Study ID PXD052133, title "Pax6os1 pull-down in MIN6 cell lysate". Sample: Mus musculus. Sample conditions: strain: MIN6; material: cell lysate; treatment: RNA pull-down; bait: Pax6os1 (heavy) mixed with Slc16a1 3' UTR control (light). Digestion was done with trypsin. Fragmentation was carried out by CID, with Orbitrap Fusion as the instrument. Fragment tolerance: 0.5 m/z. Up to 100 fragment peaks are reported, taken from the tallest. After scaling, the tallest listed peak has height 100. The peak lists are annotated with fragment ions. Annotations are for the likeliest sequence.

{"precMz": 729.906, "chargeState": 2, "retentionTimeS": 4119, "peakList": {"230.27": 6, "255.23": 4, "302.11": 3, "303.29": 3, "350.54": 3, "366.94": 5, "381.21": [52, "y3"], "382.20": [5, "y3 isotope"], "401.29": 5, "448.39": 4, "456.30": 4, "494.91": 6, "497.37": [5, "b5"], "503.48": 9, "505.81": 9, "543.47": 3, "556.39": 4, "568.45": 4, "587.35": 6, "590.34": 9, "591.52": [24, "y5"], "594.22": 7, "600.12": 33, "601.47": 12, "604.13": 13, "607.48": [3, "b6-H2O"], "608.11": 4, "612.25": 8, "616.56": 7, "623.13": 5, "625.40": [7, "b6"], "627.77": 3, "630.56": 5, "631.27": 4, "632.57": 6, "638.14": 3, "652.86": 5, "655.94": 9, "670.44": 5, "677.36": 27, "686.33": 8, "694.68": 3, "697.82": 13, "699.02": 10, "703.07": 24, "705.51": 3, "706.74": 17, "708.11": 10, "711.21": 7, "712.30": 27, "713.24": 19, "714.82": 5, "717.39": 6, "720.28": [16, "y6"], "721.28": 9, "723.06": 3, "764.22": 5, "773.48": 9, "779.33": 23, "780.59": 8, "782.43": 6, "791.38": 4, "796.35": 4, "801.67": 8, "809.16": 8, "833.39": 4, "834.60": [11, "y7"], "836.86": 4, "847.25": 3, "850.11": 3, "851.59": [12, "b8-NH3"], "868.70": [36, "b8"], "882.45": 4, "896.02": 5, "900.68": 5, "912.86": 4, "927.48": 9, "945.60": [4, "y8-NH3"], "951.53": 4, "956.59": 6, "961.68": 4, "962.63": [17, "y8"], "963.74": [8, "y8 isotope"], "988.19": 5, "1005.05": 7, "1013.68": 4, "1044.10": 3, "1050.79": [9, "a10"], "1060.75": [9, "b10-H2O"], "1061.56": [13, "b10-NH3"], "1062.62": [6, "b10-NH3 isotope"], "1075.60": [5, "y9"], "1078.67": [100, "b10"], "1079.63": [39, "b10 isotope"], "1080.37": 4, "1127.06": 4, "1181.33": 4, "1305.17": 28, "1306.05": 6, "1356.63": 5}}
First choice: ALQALQNEPIPEK[Label:13C(6)15N(2)]
Confidence in the match: 99%
Modifications: a heavy SILAC label on K13 | Formula: C58[13C]6H107N15[15N]2O21 | Calculated mass: 1457.7969 Da | Cleavages seen: 6 of 12 | From protein: Double-stranded RNA-binding protein Staufen homolog 2 (Stau2, Q8CJ67) | Location: 175-187 | Observed mass: 1457.797 Da | Residues the ladder does not order: A1-A4, P9-I10, P11-K13